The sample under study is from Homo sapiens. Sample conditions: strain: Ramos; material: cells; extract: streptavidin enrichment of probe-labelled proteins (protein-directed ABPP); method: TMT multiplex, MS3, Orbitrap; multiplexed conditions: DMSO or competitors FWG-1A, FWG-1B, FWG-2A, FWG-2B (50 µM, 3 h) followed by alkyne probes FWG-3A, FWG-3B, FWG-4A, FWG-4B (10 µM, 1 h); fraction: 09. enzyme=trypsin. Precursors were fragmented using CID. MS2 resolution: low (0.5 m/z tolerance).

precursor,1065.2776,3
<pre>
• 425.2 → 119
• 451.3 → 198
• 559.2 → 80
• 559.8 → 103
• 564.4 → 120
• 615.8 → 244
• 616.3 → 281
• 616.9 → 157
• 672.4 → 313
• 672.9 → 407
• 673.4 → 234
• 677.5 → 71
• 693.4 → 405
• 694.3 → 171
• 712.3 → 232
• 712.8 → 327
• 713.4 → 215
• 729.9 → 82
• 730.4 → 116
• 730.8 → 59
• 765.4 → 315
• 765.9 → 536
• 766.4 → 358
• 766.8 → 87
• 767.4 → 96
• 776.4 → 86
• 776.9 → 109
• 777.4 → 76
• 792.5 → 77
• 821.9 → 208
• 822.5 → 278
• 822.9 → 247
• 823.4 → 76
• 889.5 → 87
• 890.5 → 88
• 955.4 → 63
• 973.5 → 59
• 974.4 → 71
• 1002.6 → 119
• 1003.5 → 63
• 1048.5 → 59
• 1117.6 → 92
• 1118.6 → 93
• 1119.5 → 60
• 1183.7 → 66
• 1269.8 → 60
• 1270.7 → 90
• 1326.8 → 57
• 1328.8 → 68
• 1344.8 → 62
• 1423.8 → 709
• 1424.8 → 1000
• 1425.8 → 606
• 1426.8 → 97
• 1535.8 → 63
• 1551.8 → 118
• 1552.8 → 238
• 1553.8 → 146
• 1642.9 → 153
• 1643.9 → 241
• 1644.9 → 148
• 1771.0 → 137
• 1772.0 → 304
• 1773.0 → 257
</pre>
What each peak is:
  451.3 y(1) +K(tmtpro)
  564.4 y(2) +L
  677.5 y(3) +L
  792.5 y(4) +D
  955.4 y(5) +Y
  1269.8 y(8) +SIN
  1326.8 y(9) +G
  1423.8 y(10) +P
  712.8 y(10)²⁺
  1551.8 y(11) +Q
  776.4 y(11)²⁺
  693.4 b(4)
  889.5 b(6) +PV
  1002.6 b(7) +L
  1117.6 b(8) +D
  615.8 b(9)²⁺ +L
  672.4 b(10)²⁺ +I
  729.9 b(11)²⁺ +D
  765.9 b(12)²⁺ +A
  1642.9 b(13) +I
  822.5 b(13)²⁺
  1771.0 b(14) +Q
  973.5 y(15)-H2O²⁺
  694.3 b(4) 13C
  1003.5 b(7) 13C
Best hit: (tmtpro)-STSLPVLDLIDAIQPGSINYDLLK(tmtpro)
Assignment confidence: 99%
Could also be: none found
Modified residues: a TMTpro tag on the N-terminus and a TMTpro tag on K24
Calculated monoisotopic mass: 3192.8143 Da
Error: -1.0 ppm
Intensity explained: 39%
Bond coverage: 17 of 23
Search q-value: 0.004
Protein: Plastin-2 (LCP1, P13796)
Observed mass: 3192.811 Da